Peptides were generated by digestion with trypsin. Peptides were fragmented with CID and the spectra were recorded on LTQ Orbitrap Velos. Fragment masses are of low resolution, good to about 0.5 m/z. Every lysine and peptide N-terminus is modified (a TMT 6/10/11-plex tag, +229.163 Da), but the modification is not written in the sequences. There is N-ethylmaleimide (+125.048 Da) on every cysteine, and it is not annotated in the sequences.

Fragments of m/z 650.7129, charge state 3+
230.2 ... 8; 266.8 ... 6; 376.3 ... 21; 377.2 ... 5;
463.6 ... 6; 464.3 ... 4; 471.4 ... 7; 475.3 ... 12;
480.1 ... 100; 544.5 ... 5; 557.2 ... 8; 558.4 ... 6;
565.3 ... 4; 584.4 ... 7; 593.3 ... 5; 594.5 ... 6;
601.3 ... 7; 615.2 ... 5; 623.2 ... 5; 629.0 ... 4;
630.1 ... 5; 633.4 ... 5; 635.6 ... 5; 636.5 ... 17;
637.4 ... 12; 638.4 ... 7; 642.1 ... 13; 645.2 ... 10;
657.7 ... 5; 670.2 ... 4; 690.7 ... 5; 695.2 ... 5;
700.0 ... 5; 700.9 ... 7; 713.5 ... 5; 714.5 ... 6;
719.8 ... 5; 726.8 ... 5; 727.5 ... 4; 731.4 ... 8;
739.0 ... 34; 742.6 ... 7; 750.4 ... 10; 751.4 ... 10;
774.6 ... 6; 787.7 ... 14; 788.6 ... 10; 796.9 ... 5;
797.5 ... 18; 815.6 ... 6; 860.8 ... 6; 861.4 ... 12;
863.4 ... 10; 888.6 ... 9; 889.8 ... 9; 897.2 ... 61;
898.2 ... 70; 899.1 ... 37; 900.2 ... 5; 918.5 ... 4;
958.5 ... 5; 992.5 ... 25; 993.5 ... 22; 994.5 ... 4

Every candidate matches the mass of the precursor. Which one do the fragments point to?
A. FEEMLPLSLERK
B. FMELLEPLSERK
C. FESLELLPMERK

Answer: B

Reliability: very strong
Annotated peaks:
  480.1 y6^2
  992.5 b6
  376.3 y1
  636.5 b9-18^2
  787.7 y11^2 or b11^2
  861.4 y5
  863.4 b5
  750.4 b4
  731.4 y4-17
  958.5 y6